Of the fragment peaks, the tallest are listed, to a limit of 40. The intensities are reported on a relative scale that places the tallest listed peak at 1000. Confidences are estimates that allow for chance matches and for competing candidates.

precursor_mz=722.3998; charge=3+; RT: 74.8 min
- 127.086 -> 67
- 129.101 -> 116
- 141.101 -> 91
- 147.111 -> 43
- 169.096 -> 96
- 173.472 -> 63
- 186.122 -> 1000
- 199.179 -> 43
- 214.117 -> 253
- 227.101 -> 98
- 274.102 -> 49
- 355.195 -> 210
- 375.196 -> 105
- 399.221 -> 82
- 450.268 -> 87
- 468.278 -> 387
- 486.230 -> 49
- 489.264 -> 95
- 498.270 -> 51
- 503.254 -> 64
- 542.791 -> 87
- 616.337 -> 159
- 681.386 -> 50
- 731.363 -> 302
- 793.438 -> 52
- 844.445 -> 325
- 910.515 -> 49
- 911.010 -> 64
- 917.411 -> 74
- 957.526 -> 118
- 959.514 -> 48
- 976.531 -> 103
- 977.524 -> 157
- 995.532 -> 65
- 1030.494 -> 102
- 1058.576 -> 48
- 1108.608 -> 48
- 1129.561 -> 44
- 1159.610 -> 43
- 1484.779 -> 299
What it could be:
1. NVPEKIPLDTTLLDLQNNK | high, 99%
Modified residues: none; Explained intensity: 71%; Measured neutral mass: 2164.178 Da; Residues whose order the peaks leave open: N1-V2, P3-I6, P7-T10
Annotation:
- 186.122: a2
- 468.278: internal PEKI
- 844.445: y7
- 731.363: y6
- 1484.779: y13
- 214.117: b2
- 355.195: internal PEK
- 616.337: y5
- 957.526: y8
- 129.101: y1-H2O
- 375.196: y3
- 976.531: y17 2+
- 227.101: internal PE
- 503.254: y4
- 681.386: b6
- 486.230: y4-NH3
- 1058.576: y9
- 147.111: y1

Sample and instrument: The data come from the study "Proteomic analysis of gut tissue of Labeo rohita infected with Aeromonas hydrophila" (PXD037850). In terms of species, the sample is from Labeo rohita. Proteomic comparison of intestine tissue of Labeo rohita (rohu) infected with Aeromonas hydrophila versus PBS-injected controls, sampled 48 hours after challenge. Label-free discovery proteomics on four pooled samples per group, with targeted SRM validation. Proteins were proteolysed with trypsin. Which instrument and fragmentation? Orbitrap Fusion and HCD.